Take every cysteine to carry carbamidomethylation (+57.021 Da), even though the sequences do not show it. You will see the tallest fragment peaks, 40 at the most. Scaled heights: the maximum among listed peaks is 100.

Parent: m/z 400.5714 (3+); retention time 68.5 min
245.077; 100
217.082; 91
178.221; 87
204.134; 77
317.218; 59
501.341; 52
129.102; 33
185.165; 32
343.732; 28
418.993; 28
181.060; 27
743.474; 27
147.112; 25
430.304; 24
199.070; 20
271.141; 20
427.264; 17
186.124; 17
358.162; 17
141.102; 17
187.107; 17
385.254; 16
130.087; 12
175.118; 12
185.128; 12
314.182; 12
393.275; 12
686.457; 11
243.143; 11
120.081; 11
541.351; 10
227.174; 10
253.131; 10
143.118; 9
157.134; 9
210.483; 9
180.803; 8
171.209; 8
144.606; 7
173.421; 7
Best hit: DEIVK[GG]ALLGK (very high, 99%)
Molecular formula: C53H94N14O17; Calculated mass: 1198.6921 Da; Precursor mass error: +0.2 ppm; Intensity explained: 60%; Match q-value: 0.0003; Observed mass: 1198.692 Da
Marked peaks:
129.10: y1-H2O+
130.09: y1-NH3+
147.11: y1+
157.13: AL-CO internal
185.13: AL internal
186.12: y2-H2O+
187.11: y2-NH3+
204.13: y2+
217.08: a2+
227.17: LL internal
245.08: b2+
314.18: K[GG]A internal
317.22: y3+
358.16: b3+
427.26: K[GG]AL internal
430.30: y4+
501.34: y5+
743.47: y6+

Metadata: Sample species: Homo sapiens. Sample conditions: strain: HEK293T; material: cells; genotype: mysterin wild type overexpression; extract: K-ε-GG ubiquitin remnant peptide enrichment. The digest was prepared with trypsin. Spectra were acquired by HCD fragmentation; the instrument was Orbitrap Fusion Lumos.